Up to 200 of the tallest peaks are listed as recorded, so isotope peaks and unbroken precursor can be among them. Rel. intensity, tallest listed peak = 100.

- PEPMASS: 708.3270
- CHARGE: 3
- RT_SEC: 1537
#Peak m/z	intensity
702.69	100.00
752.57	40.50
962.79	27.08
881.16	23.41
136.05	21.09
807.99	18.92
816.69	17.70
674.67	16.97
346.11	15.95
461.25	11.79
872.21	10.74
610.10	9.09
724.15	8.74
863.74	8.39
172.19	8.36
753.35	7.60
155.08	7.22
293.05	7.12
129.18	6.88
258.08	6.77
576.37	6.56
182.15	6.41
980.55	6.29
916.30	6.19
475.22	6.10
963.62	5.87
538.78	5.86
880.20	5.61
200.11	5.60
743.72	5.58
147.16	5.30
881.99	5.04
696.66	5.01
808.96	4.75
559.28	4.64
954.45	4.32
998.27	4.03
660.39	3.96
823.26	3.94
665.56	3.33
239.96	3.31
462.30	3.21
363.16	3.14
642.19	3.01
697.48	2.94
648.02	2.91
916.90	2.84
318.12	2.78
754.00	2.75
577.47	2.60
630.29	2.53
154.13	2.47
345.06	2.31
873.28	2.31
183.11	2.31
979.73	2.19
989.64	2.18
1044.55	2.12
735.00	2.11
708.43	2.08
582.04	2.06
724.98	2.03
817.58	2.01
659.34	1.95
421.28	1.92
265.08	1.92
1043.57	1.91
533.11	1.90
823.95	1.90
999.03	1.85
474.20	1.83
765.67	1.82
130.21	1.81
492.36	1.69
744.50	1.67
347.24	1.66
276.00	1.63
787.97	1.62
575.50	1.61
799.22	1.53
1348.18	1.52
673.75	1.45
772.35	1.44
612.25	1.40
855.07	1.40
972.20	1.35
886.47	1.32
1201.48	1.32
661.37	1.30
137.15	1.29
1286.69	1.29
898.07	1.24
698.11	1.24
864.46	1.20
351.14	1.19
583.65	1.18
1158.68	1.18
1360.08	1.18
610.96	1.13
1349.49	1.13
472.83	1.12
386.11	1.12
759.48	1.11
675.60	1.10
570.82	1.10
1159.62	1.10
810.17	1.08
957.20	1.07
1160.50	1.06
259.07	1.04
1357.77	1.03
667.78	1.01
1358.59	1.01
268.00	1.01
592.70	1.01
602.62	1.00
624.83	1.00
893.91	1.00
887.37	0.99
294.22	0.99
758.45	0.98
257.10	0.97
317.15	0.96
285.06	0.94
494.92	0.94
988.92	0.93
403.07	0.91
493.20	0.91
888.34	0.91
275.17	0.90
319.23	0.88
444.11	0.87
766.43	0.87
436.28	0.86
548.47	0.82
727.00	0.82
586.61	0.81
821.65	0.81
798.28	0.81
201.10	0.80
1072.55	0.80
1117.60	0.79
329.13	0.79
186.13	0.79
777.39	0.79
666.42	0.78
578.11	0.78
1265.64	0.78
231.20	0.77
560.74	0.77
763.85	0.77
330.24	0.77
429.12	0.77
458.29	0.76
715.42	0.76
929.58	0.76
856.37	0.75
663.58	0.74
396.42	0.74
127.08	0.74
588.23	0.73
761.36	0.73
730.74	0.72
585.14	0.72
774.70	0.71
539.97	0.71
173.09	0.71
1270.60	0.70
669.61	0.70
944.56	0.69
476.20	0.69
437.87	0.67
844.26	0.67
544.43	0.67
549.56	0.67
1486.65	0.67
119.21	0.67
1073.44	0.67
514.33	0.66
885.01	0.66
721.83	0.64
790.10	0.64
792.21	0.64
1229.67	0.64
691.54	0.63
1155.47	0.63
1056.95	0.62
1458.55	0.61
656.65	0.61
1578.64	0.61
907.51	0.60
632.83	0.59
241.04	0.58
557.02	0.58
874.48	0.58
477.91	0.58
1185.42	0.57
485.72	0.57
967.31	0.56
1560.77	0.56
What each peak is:
147.16 y1
576.37 y5
610.10 y11++
674.67 y12++
724.15 y13++
752.57 y14++
816.69 y15++
881.16 y16++
962.79 y17++
998.27 y18++
200.11 b2
363.16 b3
129.18 y1-H2O
258.08 y2-H2O
630.29 y6-NH3
345.06 b3-H2O
346.11 b3-NH3
475.22 b4-NH3
172.19 a2
702.69 precursor-H2O+++
136.05 imm Y
476.20 b4-NH3 isotope
577.47 y5 isotope
Best candidate: QAYEQGVETARENANDAQ[Deamidated]K
Posterior probability: 80%
Also possible: QAYEQGVETARENAN[Deamidated]DAQK 15%
Localization is not certain.
Protein: Granule-associated protein (gap, A0A1S1P557)
Protein positions: 137-155
Observed mass: 2121.959 Da

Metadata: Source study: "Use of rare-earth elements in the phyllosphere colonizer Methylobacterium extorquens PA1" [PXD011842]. Species of origin: Methylorubrum extorquens PA1. The sample: strain: PA1; material: bacterial cells; setting: in planta (Arabidopsis thaliana phyllosphere). The protease used was trypsin. The peptide ions were fragmented by HCD; the mass spectrometer was Orbitrap Fusion. The fragment scans are low resolution (about ±0.5 m/z).